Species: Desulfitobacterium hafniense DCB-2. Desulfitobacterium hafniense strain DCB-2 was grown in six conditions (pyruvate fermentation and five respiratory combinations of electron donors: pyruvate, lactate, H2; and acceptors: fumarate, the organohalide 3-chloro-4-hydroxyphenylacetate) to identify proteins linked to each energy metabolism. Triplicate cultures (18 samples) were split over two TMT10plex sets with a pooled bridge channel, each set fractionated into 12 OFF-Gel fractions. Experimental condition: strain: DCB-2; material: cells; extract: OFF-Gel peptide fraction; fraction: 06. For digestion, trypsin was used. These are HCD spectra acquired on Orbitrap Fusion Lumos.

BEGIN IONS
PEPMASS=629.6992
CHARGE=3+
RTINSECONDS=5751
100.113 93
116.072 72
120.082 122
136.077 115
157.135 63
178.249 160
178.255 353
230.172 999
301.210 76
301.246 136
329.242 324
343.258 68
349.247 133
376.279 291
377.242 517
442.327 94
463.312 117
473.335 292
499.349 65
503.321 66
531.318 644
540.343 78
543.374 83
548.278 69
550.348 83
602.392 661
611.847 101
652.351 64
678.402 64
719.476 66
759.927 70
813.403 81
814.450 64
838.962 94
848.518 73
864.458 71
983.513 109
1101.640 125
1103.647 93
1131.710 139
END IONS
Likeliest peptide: [TMT6plex]-YYEQLGLLQSSK[TMT6plex]
Estimated confidence: 0.90
Other candidates: none
Chemical formula: C81[13C]8H141N17[15N]2O25; Precursor mass error: +10.7 ppm; Bond coverage: 6 of 11; Protein match: Transcriptional regulator, MerR family (Dhaf_0114, B8FZA0); Location: 22-33; Organism: Desulfitobacterium hafniense; Neutral mass: 1886.076 Da; Stretches of unproven order: Y1-Q4, L5-G6
Assigned peaks: whole tag (230.172), y1+ (376.279), y2+ (463.312), imm Y (136.077), b6+ (983.513), y3+ (550.348), b4+ (813.403), y4+ (678.402)